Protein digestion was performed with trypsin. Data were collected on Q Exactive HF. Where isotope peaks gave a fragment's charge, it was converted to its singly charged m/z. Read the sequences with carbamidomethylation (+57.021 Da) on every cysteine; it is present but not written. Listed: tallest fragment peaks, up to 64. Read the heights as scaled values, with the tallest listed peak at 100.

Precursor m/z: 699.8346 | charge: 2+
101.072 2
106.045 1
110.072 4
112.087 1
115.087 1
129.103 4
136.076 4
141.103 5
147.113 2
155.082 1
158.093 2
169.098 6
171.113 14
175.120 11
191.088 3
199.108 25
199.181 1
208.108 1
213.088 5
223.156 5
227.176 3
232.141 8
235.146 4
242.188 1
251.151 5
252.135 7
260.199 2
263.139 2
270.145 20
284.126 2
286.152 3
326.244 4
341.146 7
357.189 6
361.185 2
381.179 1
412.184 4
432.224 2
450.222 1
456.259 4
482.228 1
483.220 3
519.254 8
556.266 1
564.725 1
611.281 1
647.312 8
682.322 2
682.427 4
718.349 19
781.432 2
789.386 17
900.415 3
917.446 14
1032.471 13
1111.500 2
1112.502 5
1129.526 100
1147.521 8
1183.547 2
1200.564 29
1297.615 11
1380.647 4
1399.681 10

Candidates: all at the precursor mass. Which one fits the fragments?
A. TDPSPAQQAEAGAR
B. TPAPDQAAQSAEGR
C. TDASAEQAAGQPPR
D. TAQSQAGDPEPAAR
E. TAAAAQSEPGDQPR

Candidate B. Matching the b and y ions to the spectrum gives 2 for A, 16 for B, 2 for C, 2 for D and 2 for E.

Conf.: almost certain, 99%
Peak assignments: Imm-Q at 101.072 | Imm-R-NH3 at 112.087 | internal PA-CO at 141.103 | y(1)-NH3 at 158.093 | internal PA at 169.098 | a(2) at 171.113 | y(1) at 175.120 | b(2) at 199.108 | internal PD at 213.088 | y(2) at 232.141 | b(3)-H2O at 252.135 | b(3) at 270.145 | internal APD at 284.126 | internal PDQ at 341.146 | y(3) at 361.185 | internal PAPD at 381.179 | internal APDQ at 412.184 | y(4) at 432.224 | y(9)-H2O^2 at 450.222 | b(5) at 482.228 | internal PDQAA at 483.220 | y(5) at 519.254 | y(11)-H2O^2 at 556.266 | internal PDQAAQ at 611.281 | y(6) at 647.312 | y(7) at 718.349 | y(8) at 789.386 | y(9)-NH3 at 900.415 | y(9) at 917.446 | y(10) at 1032.471 | y(11)-NH3 at 1112.502 | y(11) at 1129.526 | y(12)-NH3 at 1183.547 | y(12) at 1200.564 | y(13) at 1297.615